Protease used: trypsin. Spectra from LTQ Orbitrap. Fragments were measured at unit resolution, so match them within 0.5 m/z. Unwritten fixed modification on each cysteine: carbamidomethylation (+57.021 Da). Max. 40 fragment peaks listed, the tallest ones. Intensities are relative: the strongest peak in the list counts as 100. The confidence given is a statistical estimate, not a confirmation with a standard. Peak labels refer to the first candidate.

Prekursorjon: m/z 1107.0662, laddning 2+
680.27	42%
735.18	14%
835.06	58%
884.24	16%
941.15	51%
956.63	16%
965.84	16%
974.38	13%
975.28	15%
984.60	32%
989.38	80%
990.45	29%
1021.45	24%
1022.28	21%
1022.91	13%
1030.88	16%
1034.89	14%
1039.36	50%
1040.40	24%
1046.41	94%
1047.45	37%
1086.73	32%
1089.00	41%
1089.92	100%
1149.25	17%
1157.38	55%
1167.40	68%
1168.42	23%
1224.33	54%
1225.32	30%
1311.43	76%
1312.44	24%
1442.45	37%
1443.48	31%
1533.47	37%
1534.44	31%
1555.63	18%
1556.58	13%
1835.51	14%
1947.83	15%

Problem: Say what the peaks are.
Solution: 680.27 is y6, 989.38 is y9, 1046.41 is y10, 1311.43 is y12, 1442.45 is y13, 1555.63 is y14, 835.06 is y15 2+, 941.15 is y17 2+, 984.60 is y18 2+, 1034.89 is y19 2+, 1039.36 is b10, 1167.40 is b11, 1224.33 is b12, 1533.47 is b15, 1947.83 is b19, 974.38 is b19 2+, 1030.88 is b20 2+, 975.28 is y18-H2O 2+, 884.24 is b9-H2O, 1021.45 is b10-H2O, 1149.25 is b11-H2O, 990.45 is y9 iso1, 1040.40 is b10 iso1, 1047.45 is y10 iso1, 1168.42 is b11 iso1, 1225.32 is b12 iso1, 1312.44 is y12 iso1, 1443.48 is y13 iso1, 1534.44 is b15 iso1, 1556.58 is y14 iso1

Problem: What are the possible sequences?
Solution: GSTSPDLLMHQGPPDTAEIIK[Label:13C(6)] (99%)

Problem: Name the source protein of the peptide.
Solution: Alpha-ketoglutarate dehydrogenase component 4 (Kgd4, Q9CQX8), residues 57 to 77 (other genes whose proteins hold it: 1).